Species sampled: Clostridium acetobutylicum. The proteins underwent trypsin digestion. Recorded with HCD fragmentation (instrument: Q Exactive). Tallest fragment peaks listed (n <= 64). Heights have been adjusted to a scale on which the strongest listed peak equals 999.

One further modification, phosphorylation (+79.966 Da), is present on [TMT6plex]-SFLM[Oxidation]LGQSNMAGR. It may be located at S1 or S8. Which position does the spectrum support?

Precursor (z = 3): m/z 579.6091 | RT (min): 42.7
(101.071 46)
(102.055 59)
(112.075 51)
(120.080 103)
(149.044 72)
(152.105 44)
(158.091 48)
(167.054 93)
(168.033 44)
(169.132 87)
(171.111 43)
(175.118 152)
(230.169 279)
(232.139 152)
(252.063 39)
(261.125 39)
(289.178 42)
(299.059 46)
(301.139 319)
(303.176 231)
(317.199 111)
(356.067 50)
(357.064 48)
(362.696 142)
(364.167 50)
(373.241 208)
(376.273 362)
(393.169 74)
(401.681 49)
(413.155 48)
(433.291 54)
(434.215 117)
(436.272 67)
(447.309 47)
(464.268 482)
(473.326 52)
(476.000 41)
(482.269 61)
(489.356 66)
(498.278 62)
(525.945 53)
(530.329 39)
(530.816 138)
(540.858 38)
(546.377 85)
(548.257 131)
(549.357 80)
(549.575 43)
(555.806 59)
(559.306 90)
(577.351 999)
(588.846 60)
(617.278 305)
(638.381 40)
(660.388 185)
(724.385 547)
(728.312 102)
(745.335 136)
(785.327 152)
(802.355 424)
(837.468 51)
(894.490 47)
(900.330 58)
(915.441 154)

The modification is on S8: [TMT6plex]-SFLM[Oxidation]LGQS[Phospho]NMAGR. Take b2 at 464.268, b3 at 577.351 and b4 at 724.385: this evidence fits S8 and not S1.

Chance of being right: 0.99
Annotation: y1 175.12, y2 232.14, y3 303.18, y4 434.22, y5 548.26, y8 900.33, b1 317.20, b2 464.27, b3 577.35, b4 724.39, b5 837.47, b6 894.49, y1-NH3 158.09, y6-H3PO4 617.28, y7-H3PO4 745.34, y7-H2O^2 413.16, y8-H3PO4 802.36, y8-H3PO4^2 401.68, y9-H3PO4 915.44, b4-CH4SO 660.39, a2 436.27, a3 549.36, internal LG 171.11, internal LM[Oxidation] 261.13, immonium Q 101.07, immonium F 120.08, tag ion 230.17